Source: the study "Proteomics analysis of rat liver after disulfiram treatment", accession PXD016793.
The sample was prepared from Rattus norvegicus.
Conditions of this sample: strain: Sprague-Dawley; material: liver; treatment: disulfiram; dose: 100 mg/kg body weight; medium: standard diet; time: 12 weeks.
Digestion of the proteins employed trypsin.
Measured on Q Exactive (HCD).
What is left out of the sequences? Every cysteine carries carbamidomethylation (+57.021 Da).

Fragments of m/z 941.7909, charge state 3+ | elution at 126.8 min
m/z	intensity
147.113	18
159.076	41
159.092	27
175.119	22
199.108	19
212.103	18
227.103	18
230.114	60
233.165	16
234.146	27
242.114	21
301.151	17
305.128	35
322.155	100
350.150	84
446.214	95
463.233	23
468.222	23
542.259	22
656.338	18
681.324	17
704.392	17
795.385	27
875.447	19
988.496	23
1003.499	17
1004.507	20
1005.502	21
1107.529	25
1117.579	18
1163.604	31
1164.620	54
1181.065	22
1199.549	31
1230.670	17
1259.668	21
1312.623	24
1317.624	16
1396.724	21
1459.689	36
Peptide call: WYLFGM(+15.99)GNEVDVHSALFHGQALTSK
Conf.: 0.90
Modified residues: oxidation on M6 | Calculated monoisotopic mass: 2822.3486 Da | Share of listed intensity explained: 34% | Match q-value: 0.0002 | Protein match: Ceruloplasmin (Cp, A0A8I6A708) | Measured neutral mass: 2822.351 Da | Stretches of unproven order: W1-Y2, G5-M6, G7-V12, S14-H18, G19-T23
Annotated peaks:
  322.16 a(2)
  350.15 b(2)
  159.09 Imm-W
  234.15 y(2)
  1107.53 y(21)²⁺
  463.23 b(3)
  1181.07 y(22)²⁺
  1005.50 y(19)²⁺
  1259.67 y(12)
  1396.72 y(13)
  147.11 y(1)
  704.39 y(7)